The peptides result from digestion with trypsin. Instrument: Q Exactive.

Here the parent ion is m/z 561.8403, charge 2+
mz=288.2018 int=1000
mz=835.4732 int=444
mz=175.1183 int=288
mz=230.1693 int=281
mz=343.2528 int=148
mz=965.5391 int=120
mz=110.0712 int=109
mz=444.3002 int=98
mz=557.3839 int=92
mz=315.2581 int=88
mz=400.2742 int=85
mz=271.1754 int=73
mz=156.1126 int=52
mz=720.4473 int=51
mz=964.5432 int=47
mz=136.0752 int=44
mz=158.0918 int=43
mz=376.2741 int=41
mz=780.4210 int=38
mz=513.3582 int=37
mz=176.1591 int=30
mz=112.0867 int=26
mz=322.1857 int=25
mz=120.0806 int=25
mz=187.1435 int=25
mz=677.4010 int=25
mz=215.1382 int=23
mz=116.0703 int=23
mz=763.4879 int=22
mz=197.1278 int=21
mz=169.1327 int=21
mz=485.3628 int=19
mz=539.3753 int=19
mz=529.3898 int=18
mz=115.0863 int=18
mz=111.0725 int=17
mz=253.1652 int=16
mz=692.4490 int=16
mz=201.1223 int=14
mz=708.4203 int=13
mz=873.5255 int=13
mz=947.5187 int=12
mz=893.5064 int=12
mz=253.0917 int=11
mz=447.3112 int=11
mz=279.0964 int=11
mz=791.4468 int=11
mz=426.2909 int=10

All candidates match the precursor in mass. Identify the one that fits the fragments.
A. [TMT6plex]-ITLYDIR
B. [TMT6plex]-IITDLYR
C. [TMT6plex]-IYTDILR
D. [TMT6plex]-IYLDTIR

Selected: A, [TMT6plex]-ITLYDIR. Matched b and y fragment ions: 8 for A, 4 for B, 5 for C and 5 for D.

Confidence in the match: confident
Interpreted peaks:
175.1183  y1 +R
288.2018  y2 +I
780.4210  y6
343.2528  b1 +[TMT6plex]-I
444.3002  b2 +T
557.3839  b3 +L
720.4473  b4 +Y
835.4732  b5 +D
158.0918  y1-17
271.1754  y2-17
426.2909  b2-18
539.3753  b3-18
315.2581  a1
529.3898  a3
692.4490  a4
187.1435  internal TL-28
197.1278  internal TL-18
215.1382  internal TL
279.0964  internal YD
112.0867  imm R-17
136.0752  imm Y
230.1693  tag ion